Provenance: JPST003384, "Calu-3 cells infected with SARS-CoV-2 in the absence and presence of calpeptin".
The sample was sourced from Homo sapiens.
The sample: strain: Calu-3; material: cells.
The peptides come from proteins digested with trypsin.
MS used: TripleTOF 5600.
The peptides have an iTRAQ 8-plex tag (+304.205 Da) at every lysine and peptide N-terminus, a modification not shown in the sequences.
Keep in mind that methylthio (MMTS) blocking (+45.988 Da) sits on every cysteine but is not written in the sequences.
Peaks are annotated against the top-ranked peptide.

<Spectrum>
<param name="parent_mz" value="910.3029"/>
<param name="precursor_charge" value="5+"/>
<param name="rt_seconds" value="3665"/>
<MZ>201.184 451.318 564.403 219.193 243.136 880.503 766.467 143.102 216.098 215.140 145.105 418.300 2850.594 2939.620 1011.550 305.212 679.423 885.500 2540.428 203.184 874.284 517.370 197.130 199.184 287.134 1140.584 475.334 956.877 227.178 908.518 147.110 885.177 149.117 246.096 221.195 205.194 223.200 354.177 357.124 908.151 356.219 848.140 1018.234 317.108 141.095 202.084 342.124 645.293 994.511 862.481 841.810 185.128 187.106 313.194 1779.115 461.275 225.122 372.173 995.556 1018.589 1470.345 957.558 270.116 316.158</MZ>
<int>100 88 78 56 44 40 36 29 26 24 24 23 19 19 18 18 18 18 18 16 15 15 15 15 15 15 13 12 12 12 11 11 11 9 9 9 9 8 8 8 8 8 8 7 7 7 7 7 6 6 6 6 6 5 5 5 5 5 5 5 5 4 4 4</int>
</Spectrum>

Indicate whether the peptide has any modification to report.
No, nothing to report.

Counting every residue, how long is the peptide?
Length: 30 residues.

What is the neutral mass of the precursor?
The expression (m/z − 1.00728) × 5 evaluates to 4546.478 Da.

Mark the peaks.
451.318 → y1
564.403 → y2
679.423 → y3
766.467 → y4
880.503 → y5
1011.550 → y6
1140.584 → y7
418.300 → b1
517.370 → b2
475.334 → b3^2+
1779.115 → b8
2540.428 → b15
885.177 → b16^3+
956.877 → b18^3+
2939.620 → b19
1470.345 → b19^2+
1018.234 → b20^3+
862.481 → y5-18
994.511 → y6-17
995.556 → y15-18^2+
2850.594 → b18-18
185.128 → internal AL
202.084 → internal NS
215.140 → internal LE-28
216.098 → internal SQ
225.122 → internal LE-18
227.178 → internal LL
243.136 → internal LE
287.134 → internal SQA
317.108 → internal NSD
356.219 → internal LLE
305.212 → tag ion

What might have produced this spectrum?
1) IVKPNGEKPDEFESGISQALLELEMNSDLK (prob. 0.99)

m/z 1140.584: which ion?
The ion y7 gives the peak at m/z 1140.584; it corresponds to the last 7 residues (EMNSDLK), charge 1+.